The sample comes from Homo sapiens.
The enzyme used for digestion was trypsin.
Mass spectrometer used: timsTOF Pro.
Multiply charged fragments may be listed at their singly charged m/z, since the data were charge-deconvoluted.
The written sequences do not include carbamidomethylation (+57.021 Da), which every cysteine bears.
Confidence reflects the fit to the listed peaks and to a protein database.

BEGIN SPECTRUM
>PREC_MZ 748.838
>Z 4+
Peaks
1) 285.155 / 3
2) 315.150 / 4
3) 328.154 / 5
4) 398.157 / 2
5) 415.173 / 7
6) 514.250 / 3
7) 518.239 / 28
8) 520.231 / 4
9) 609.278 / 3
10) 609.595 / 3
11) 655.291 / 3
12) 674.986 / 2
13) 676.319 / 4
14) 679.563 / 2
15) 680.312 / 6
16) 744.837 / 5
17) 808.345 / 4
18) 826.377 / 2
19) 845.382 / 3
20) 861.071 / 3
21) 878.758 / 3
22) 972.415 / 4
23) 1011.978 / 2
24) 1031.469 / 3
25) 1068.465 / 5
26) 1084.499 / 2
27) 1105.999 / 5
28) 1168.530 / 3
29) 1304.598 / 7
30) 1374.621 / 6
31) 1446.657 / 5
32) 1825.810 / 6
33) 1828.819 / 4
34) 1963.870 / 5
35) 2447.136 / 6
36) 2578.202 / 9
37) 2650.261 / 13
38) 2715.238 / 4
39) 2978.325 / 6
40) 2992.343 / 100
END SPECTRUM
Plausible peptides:
1. NYHMYVYPVHWQFSELDQHPMDR, 90%
Matched intensity: 68%
Bonds covered: 10 of 22
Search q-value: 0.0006
Protein match: SPARC-like protein 1 (SPARCL1, Q14515)
Position in protein: 584-606
Protein's organism: Homo sapiens
Observed mass: 2991.323 Da
Peak annotations:
| m/z | ion |
|---|---|
| 518.239 | y(4) |
| 655.291 | y(5) |
| 328.154 | y(5)(2+) |
| 1374.621 | y(11) |
| 1825.810 | y(14) |
| 609.278 | y(14)(3+) |
| 2447.136 | y(19) |
| 2578.202 | y(20) |
| 2715.238 | y(21) |
| 679.563 | y(21)(4+) |
| 415.173 | b(3) |
| 808.345 | b(6) |
| 1068.465 | b(8) |
| 1304.598 | b(10) |
| 1084.499 | y(17)-NH3(2+) |
| 1963.870 | b(15)-H2O |
| 2992.343 | prec |